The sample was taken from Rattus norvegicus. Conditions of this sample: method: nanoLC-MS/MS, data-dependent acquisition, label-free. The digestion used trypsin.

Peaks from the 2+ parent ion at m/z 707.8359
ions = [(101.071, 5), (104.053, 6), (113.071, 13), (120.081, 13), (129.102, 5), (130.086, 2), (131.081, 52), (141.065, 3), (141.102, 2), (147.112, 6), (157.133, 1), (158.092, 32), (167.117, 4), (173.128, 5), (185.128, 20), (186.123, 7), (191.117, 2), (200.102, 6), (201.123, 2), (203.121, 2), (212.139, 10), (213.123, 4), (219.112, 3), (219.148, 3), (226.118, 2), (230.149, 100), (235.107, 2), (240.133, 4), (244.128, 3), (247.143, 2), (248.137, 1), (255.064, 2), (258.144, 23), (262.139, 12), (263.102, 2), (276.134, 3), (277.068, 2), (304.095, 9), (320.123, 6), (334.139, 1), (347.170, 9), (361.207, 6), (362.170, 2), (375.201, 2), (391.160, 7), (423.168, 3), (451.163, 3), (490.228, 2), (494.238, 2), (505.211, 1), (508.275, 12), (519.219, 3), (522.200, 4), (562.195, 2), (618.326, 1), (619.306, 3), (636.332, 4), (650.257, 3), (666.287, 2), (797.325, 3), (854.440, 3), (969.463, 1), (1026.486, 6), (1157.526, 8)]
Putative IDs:
- [+57.0215]-TVMGDFAQFVDK, moderate, 75%
Assignments: Imm-Q at 101.07, Imm-M at 104.05, Imm-F at 120.08, y1-H2O+ at 129.10, y1-NH3+ at 130.09, a1+ at 131.08, y1+ at 147.11, FA-CO internal at 191.12, AQ internal at 200.10, FA internal at 219.11, FV-CO internal at 219.15, a2+ at 230.15, DF-CO internal at 235.11, b2-H2O+ at 240.13, y2-H2O+ at 244.13, FV internal at 247.14, QF-CO internal at 248.14, b2+ at 258.14, y2+ at 262.14, DF internal at 263.10, QF internal at 276.13, MGD internal at 304.10, GDF internal at 320.12, DFA internal at 334.14, FAQ internal at 347.17, y3+ at 361.21, FVD internal at 362.17, QFV internal at 375.20, GDFA internal at 391.16, MGDF internal at 451.16, QFVD internal at 490.23, FAQF internal at 494.24, y4+ at 508.28, y5-H2O+ at 618.33, y5-NH3+ at 619.31, y5+ at 636.33, y7+ at 854.44, y8+ at 969.46, y9+ at 1026.49, y10+ at 1157.53